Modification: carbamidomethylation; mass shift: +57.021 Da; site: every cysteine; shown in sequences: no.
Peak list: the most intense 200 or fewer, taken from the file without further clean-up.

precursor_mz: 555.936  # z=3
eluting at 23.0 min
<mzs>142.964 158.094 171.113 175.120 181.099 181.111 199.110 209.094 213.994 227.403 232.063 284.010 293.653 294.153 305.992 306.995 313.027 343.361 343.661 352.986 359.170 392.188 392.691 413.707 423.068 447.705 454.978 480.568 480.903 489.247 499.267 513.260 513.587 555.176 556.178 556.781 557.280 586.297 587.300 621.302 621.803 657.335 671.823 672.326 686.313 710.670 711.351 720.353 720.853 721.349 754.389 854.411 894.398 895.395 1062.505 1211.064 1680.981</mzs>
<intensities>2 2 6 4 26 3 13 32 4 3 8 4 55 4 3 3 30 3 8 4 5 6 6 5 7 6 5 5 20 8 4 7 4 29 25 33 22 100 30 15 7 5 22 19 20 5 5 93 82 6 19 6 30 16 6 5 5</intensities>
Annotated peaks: 158.094 (y(1)-NH3); 175.120 (y(1)); 199.110 (a(2)); 209.094 (b(2)-H2O); 293.653 (y(5)²⁺); 294.153 (y(5)²⁺ iso1); 359.170 (SRD internal); 447.705 (b(8)-H2O²⁺); 480.568 (y(13)³⁺); 489.247 (y(4)); 513.260 (y(9)²⁺); 586.297 (y(5)); 587.300 (y(5) iso1); 621.302 (y(11)²⁺); 621.803 (y(11)²⁺ iso1); 657.335 (y(6)); 671.823 (y(12)²⁺); 672.326 (y(12)²⁺ iso1); 686.313 (PTESRD internal); 711.351 (y(13)-H2O²⁺); 720.353 (y(13)²⁺); 720.853 (y(13)²⁺ iso1); 721.349 (y(13)²⁺ iso2); 754.389 (y(7)); 894.398 (b(8)-H2O); 895.395 (b(8)-H2O iso1)
What it could be: {"EPPTESRDPAPGQER": "99%"}
Modifications: none
Share of listed intensity explained: 67%
Protein: X antigen family member 3 (XAGE3, Q8WTP9)
Location: 38-52
Protein's organism: Homo sapiens

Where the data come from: Sample origin: Homo sapiens. MS2 fragmentation method: HCD.